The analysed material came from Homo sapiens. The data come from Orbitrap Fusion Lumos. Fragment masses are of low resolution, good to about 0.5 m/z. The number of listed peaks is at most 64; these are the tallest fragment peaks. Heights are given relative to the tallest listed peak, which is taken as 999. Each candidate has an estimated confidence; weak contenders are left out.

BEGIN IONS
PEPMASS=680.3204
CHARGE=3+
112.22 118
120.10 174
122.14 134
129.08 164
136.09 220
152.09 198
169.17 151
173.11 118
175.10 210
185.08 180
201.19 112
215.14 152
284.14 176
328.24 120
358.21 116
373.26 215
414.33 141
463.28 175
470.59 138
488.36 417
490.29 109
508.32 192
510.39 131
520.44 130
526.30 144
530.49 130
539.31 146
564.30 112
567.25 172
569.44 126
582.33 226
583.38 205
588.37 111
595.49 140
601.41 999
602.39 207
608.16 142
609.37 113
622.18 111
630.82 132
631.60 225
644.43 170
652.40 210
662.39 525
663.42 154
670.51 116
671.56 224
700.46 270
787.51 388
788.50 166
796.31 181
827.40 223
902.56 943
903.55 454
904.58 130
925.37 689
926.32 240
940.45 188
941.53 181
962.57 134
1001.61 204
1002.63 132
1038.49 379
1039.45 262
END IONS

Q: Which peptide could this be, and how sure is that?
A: GHYT(ph)EGAELVDSVLDVVR
Match confidence: 98%
Next best: none

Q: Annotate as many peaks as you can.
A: y1 at 175.10; y3 at 373.26; y4 at 488.36; y5 at 601.41; y6 at 700.46; y7 at 787.51; y8 at 902.56; y9 at 1001.61; b3 at 358.21; b4 at 539.31; b7 at 796.31; b8 at 925.37; b8²⁺ at 463.28; b9 at 1038.49; b10²⁺ at 569.44; b12²⁺ at 670.51; b8-H3PO4 at 827.40; b8-H3PO4²⁺ at 414.33; b9-H3PO4 at 940.45; b10-H3PO4²⁺ at 520.44; imm(Y) at 136.09; y5 isotope at 602.39; y7 isotope at 788.50; y8 isotope at 903.55; b8 isotope at 926.32; y9 isotope at 1002.63; b9 isotope at 1039.45

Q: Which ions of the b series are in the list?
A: b3, b4, b7, b8, b9, b10 and b12.